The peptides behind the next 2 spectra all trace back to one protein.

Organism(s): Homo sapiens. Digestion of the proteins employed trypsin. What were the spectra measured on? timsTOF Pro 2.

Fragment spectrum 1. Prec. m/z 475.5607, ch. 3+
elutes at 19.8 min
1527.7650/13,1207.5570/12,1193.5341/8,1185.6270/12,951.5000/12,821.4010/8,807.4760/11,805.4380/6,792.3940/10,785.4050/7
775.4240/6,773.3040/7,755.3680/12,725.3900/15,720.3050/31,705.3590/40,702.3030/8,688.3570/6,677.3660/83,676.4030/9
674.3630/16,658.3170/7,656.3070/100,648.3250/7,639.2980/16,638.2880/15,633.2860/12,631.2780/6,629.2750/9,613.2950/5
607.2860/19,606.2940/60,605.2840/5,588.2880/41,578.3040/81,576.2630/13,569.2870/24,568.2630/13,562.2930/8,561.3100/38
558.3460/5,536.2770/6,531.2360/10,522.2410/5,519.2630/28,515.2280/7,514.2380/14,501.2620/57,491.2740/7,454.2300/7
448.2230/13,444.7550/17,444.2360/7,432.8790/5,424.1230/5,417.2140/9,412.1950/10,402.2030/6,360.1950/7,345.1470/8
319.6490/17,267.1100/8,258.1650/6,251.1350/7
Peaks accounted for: 360.1950 (y4), 417.2140 (y5 +G), 720.3050 (y8 +SM[+15.9949]S[-18.0106]), 519.2630 (b5), 606.2940 (b6 +S), 705.3590 (b7 +V), 792.3940 (b8 +S), 1193.5341 (b13), 656.3070 (y8-CH4SO), 702.3030 (y8-H2O), 755.3680 (y9-CH4SO), 251.1350 (b5-H2O(2+)), 588.2880 (b6-H2O), 578.3040 (a6), 677.3660 (a7)
What it could be:
* RGAFSSVSM[+15.9949]S[-18.0106]GGAGR [85%]

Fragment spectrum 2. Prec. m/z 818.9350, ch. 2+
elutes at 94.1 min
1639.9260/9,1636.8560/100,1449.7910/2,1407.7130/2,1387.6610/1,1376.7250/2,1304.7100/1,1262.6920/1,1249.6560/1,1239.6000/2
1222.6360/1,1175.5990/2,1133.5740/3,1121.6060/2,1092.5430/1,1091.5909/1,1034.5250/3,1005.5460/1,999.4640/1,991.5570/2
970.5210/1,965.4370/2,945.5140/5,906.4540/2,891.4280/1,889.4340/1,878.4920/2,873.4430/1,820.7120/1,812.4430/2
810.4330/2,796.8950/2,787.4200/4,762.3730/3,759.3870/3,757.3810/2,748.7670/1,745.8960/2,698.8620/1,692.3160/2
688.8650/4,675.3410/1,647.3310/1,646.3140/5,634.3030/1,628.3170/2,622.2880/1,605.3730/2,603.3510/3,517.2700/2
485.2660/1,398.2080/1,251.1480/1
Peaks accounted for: 517.2700 (y4), 646.3140 (y5 +E), 759.3870 (y6 +L), 906.4540 (y7 +F), 1034.5250 (y8 +Q), 1133.5740 (y9 +V), 603.3510 (b5), 878.4920 (b7 +QF), 991.5570 (b8 +L), 1376.7250 (b11 +EQQ), 688.8650 (b11(2+)), 745.8960 (b12(2+) +N), 628.3170 (y5-H2O), 889.4340 (y7-NH3), 810.4330 (parent-NH3(2+)), 1636.8560 (parent)
What it could be:
* FIDKVQFLEQQNK [99%]

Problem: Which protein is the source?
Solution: Keratin, type II cytoskeletal 4 (KRT4, P19013).

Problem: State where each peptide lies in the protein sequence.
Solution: RGAFSSVSMSGGAGR (27-41), FIDKVQFLEQQNK (151-163).

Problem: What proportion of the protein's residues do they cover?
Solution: They cover 5% of the protein, 28 of its 520 residues.